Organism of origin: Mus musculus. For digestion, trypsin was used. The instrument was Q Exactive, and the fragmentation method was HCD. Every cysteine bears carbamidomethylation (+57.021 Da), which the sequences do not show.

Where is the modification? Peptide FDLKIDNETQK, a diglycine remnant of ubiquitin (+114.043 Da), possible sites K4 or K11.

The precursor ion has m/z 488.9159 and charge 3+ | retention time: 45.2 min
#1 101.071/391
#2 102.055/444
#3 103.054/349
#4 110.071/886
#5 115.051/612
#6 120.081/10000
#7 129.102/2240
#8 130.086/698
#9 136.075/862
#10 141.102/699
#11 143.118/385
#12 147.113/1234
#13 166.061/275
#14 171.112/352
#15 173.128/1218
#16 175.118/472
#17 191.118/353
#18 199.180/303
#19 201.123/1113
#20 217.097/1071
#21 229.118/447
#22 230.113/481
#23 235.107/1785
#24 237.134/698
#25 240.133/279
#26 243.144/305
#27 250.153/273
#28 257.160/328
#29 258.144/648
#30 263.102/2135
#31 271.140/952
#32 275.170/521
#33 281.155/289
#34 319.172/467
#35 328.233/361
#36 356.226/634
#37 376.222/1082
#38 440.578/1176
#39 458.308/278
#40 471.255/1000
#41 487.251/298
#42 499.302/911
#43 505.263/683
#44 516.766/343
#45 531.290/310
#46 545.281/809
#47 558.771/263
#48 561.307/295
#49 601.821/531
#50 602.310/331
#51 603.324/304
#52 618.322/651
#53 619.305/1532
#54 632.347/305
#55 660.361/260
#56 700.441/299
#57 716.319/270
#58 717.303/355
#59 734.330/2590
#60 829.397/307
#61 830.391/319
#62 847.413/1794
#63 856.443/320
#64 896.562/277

Modified at K4: FDLK(+114.04)IDNETQK. The assignment to K4 agrees with y1 at 147.113, y6 at 734.330 and y7 at 847.413, while the assignment to K11 does not.

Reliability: 0.99
Assignments: 147.113 y1; 275.170 y2; 376.222 y3; 505.263 y4; 619.305 y5; 734.330 y6; 847.413 y7; 545.281 y8++; 601.821 y9++; 263.102 b2; 618.322 b4; 129.102 y1-H2O; 130.086 y1-NH3; 257.160 y2-H2O; 258.144 y2-NH3; 487.251 y4-H2O; 716.319 y6-H2O; 717.303 y6-NH3; 830.391 y7-NH3; 829.397 b6-NH3; 235.107 a2; 201.123 int DL-CO; 229.118 int DL; 230.113 int TQ; 328.233 int LK(+114.04)-CO; 356.226 int LK(+114.04); 471.255 int DLK(+114.04); 101.071 imm(Q); 102.055 imm(E); 120.081 imm(F)